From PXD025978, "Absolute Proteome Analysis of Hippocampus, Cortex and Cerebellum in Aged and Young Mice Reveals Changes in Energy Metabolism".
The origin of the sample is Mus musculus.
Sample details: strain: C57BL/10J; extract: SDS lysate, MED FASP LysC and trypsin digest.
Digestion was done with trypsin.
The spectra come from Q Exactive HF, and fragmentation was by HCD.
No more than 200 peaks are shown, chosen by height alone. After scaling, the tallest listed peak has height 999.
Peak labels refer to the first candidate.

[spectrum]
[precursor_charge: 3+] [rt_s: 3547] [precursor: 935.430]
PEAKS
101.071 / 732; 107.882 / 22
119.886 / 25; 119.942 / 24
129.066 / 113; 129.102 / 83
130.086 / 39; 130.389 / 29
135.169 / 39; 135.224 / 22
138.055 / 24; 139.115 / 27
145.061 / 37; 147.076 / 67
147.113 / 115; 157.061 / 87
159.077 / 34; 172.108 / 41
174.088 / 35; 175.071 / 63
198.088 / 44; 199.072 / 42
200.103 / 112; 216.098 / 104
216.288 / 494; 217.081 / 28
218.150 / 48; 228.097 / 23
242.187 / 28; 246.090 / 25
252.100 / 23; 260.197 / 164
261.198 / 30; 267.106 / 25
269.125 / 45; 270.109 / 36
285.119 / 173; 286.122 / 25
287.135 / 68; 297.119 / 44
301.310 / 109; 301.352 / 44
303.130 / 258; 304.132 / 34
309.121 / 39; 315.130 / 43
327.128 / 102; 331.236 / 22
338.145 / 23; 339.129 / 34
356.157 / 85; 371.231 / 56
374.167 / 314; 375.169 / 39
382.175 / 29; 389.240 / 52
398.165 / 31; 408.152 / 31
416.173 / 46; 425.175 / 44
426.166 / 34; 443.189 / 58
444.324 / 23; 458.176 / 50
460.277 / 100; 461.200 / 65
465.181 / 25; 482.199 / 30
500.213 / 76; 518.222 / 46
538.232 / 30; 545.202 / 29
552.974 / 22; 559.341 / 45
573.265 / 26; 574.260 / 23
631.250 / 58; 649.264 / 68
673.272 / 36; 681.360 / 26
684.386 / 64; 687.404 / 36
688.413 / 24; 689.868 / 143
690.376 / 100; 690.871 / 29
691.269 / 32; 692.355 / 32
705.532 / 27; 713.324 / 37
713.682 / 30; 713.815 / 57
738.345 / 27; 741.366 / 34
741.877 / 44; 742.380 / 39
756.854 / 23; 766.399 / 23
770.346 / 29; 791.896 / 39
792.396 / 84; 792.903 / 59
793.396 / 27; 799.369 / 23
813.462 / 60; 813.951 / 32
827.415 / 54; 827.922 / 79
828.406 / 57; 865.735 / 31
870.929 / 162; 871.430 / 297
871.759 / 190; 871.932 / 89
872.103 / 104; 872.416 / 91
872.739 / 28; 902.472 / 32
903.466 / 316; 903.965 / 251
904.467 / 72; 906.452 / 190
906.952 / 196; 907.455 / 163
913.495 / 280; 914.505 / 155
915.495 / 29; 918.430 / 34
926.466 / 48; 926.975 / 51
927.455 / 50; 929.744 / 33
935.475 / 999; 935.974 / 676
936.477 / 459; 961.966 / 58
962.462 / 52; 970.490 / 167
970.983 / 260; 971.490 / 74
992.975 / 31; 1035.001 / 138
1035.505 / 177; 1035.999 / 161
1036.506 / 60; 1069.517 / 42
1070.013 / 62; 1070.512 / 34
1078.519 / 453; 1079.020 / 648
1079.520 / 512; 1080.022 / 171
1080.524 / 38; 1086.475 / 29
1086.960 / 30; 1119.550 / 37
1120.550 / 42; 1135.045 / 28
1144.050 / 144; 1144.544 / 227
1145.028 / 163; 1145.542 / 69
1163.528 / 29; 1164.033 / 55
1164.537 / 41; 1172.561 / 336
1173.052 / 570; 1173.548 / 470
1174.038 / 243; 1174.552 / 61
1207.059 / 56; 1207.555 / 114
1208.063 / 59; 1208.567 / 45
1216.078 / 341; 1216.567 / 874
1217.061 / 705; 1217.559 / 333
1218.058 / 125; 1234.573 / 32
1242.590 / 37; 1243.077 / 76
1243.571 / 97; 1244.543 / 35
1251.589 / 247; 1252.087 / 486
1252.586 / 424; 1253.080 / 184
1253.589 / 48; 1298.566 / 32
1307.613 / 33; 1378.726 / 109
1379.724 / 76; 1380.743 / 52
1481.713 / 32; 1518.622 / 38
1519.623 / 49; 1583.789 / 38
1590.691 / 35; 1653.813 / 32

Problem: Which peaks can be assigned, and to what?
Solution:
imm. Q: 101.071
y1-H2O+: 129.102
y1-NH3+: 130.086
int(SG): 145.061
a2+: 147.076
y1+: 147.113
b2-H2O+: 157.061
int(AS): 159.077
int(QA-CO): 172.108
b2+: 175.071
int(SQ-H2O): 198.088
int(SE-H2O): 199.072
int(QA): 200.103
int(SQ): 216.098
int(SE): 217.081
y2-H2O+: 242.187
y2+: 260.197
y2+ isotope: 261.198
int(SQA-H2O): 269.125
b3-H2O+: 285.119
b3-H2O+ isotope: 286.122
int(SQA): 287.135
b3+: 303.130
b3+ isotope: 304.132
b4-H2O+: 356.157
y3-H2O+: 371.231
b4+: 374.167
b4+ isotope: 375.169
y3+: 389.240
b5-H2O+: 443.189
y4+: 460.277
b5+: 461.200
b6-H2O+: 500.213
b6+: 518.222
y5+: 559.341
b7-H2O+: 631.250
b7+: 649.264
y12-NH3++: 681.360
y6+: 687.404
y6+ isotope: 688.413
y12++: 689.868
y12++ isotope: 690.376
y12++ 2nd isotope: 690.871
y13++: 741.366
y14++: 791.896
y15++: 827.415
y15++ isotope: 827.922
y16++: 870.929
y16++ isotope: 871.430
y16++ 2nd isotope: 871.932
y17++: 906.452
y17++ isotope: 906.952
y17++ 2nd isotope: 907.455
y8+: 913.495
y8+ isotope: 914.505
prec-NH3+++: 929.744
y18-NH3++: 961.966
y18-NH3++ isotope: 962.462
y18++: 970.490
y18++ isotope: 970.983
y18++ 2nd isotope: 971.490
y19++: 1035.001
y19++ isotope: 1035.505
y19++ 2nd isotope: 1035.999
y19++ 3rd isotope: 1036.506
y20-H2O++: 1069.517
y20-NH3++: 1070.013
y20-NH3++ isotope: 1070.512
y20++: 1078.519
y20++ isotope: 1079.020
y20++ 2nd isotope: 1079.520
y20++ 3rd isotope: 1080.022
y21-H2O++: 1135.045
y21++: 1144.050
y21++ isotope: 1144.544
y22-H2O++: 1163.528
y22-NH3++: 1164.033
y22-NH3++ isotope: 1164.537
y22++: 1172.561
y23-H2O++: 1207.059
y23-NH3++: 1207.555
y23-NH3++ isotope: 1208.063
y23-NH3++ 2nd isotope: 1208.567
y23++: 1216.078
y24-H2O++: 1242.590
y24-NH3++: 1243.077
y24-NH3++ isotope: 1243.571
y24++: 1251.589
y24++ isotope: 1252.087
y24++ 2nd isotope: 1252.586
y24++ 3rd isotope: 1253.080
y12+: 1378.726
y12+ isotope: 1379.724
y15+: 1653.813

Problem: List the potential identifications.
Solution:
- SSQASGMSEQASATCPPRDPEQVAELK	0.99

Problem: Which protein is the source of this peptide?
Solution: General vesicular transport factor p115 (Uso1, Q9Z1Z0), residues 765 to 791.

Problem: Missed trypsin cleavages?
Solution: Yes, 1; the enzyme did not cut after R18.